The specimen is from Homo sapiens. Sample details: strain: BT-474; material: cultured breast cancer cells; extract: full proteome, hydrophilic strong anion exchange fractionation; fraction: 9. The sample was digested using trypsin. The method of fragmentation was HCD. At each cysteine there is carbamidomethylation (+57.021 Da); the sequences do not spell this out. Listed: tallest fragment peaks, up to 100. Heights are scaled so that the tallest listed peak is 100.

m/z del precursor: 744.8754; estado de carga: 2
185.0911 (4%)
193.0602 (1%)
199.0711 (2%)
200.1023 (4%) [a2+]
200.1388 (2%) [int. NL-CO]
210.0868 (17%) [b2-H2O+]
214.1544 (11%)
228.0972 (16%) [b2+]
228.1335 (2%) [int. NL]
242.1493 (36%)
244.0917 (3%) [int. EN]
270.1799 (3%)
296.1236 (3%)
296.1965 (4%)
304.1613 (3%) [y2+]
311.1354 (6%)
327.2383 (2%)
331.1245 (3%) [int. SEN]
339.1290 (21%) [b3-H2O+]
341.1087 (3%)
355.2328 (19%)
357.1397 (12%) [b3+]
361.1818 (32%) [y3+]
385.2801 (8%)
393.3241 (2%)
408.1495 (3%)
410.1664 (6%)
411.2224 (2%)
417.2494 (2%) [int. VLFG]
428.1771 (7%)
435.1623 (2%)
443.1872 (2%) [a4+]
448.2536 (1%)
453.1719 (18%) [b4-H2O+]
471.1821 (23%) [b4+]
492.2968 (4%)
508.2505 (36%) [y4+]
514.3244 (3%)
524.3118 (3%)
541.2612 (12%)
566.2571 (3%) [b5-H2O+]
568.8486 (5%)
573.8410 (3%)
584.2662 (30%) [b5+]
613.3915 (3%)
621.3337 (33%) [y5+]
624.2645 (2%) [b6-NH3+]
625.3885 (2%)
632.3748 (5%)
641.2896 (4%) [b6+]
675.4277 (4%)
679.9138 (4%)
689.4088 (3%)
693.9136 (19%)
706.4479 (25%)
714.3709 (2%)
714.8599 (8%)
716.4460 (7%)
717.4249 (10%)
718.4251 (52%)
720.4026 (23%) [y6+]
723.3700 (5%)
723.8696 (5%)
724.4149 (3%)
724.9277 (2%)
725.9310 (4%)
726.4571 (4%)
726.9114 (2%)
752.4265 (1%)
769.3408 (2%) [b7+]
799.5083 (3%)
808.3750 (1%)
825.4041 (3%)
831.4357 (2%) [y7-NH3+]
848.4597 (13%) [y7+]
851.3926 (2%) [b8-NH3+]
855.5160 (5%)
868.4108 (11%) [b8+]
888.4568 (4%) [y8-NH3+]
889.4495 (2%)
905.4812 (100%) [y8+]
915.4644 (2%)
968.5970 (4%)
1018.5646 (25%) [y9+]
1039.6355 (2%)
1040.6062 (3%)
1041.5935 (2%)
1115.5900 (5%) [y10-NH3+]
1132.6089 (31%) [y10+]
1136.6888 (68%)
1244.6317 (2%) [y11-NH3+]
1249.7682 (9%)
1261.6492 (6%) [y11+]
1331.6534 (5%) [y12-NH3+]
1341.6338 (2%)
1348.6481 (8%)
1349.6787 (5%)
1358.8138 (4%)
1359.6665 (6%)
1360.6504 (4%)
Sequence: (+43.01)-PSENLGQVLFGER
Reliability: 99%
Mods: carbamylation on the N-terminus
Molecular formula: C64H101N19O22
Precursor mass error: -0.4 ppm
From protein: Transmembrane 9 superfamily member 2 (TM9SF2, Q99805)
Protein positions: 92-104
Organism: Homo sapiens
Residues whose order the peaks leave open: P1-S2, E12-R13